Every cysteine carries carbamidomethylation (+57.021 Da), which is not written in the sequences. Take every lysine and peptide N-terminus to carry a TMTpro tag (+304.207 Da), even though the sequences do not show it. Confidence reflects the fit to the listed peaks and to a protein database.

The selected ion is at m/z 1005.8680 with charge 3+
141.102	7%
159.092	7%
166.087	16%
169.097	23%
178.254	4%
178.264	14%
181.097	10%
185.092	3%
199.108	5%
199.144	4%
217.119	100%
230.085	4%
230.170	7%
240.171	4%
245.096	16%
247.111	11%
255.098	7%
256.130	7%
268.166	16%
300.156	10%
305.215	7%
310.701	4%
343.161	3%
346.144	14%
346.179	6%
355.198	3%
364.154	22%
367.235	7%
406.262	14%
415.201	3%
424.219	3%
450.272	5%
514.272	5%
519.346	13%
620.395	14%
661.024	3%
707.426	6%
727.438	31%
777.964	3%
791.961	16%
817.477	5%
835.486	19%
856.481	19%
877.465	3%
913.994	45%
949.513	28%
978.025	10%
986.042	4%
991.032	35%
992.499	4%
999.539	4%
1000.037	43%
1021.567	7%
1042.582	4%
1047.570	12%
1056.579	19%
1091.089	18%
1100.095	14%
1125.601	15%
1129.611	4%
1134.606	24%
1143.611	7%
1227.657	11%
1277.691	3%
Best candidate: TITSQWKEEDATLSSPAVVM[+15.9949]PT
Probability: 99%
Molecular formula: C120[13C]14H217N27[15N]4O44S
Intensity explained: 83%
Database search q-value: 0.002
Protein: Methylmalonate-semialdehyde/malonate-semialdehyde dehydrogenase [acylating], mitochondrial (Aldh6a1, Q9EQ20)
Location: 511-532
Protein's organism: Mus musculus
Neutral mass: 3014.582 Da
What each peak is:
int PA-CO: 141.102
imm W: 159.092
int PA: 169.097
int SP: 185.092
y2-H2O: 199.108
int VV: 199.144
y2: 217.119
int M[+15.9949]P: 245.096
int VM[+15.9949]: 247.111
int SPA: 256.130
int PAV: 268.166
y3-CH4SO: 300.156
intact tag: 305.215
int SSPA: 343.161
y3-H2O: 346.144
int VVM[+15.9949]: 346.179
int SPAV: 355.198
y3: 364.154
int PAVV: 367.235
b1: 406.262
int PAVVM[+15.9949]: 514.272
b2: 519.346
b3: 620.395
b4: 707.426
b7++: 727.438
b8++: 791.961
b5-H2O: 817.477
b5: 835.486
b9++: 856.481
b10++: 913.994
b11++: 949.513
b12-H2O++: 991.032
b12++: 1000.037
b6: 1021.567
b13-H2O++: 1047.570
b13++: 1056.579
b14-H2O++: 1091.089
b14++: 1100.095
b15-H2O++: 1134.606
b15++: 1143.611
b17++: 1227.657

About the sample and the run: The sample is from Mus musculus. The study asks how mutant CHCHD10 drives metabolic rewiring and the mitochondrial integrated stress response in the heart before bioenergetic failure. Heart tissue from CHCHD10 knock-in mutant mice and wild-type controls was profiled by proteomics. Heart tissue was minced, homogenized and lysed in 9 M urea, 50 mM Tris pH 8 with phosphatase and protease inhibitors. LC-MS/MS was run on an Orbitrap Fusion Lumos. Sample details: material: heart. Protease for the digest: trypsin. Setup: Orbitrap Fusion Lumos, HCD.